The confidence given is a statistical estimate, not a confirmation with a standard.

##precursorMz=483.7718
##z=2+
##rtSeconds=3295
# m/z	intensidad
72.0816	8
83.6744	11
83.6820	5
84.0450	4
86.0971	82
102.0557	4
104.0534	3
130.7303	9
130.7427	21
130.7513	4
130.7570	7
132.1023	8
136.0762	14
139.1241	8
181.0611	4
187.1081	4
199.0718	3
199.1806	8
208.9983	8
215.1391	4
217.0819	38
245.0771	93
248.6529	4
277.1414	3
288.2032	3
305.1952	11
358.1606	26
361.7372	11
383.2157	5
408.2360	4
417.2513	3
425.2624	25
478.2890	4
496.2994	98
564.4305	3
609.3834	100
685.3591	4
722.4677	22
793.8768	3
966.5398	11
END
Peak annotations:
y1 +L: 132.1023
y2 +R: 288.2032
y3 +H: 425.2624
y4 +A: 496.2994
y4++: 248.6529
y5 +L: 609.3834
y5++: 305.1952
y6 +I: 722.4677
y6++: 361.7372
b2 +DE: 245.0771
b3 +I: 358.1606
y3-NH3: 408.2360
y4-H2O: 478.2890
y7-H2O++: 417.2513
a2: 217.0819
parent: 966.5398
Imm-E-H2O: 84.0450
Imm-L/I: 86.0971
Imm-E: 102.0557
Rank 1: DEILAHRL, 99%
Molecular formula: C42H71N13O13
Calculated mass: 965.5294 Da
Error: -0.4 ppm
Share of listed intensity explained: 80%
Cleavages seen: 6 of 7
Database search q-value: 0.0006
Protein's organism: Homo sapiens
Stretches of unproven order: D1-E2

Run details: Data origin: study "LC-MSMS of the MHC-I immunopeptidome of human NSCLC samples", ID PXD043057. The biological material was derived from Homo sapiens. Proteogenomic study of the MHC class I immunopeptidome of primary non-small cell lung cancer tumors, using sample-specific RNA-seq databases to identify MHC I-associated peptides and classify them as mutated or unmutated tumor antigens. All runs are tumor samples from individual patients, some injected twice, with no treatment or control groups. Sample conditions: material: lung tumor tissue; clinical group: non-small cell lung carcinoma; extract: MHC class I immunoprecipitation (W6/32), eluted peptides. The samples were not digested with a protease. The instrument used was orbitrap.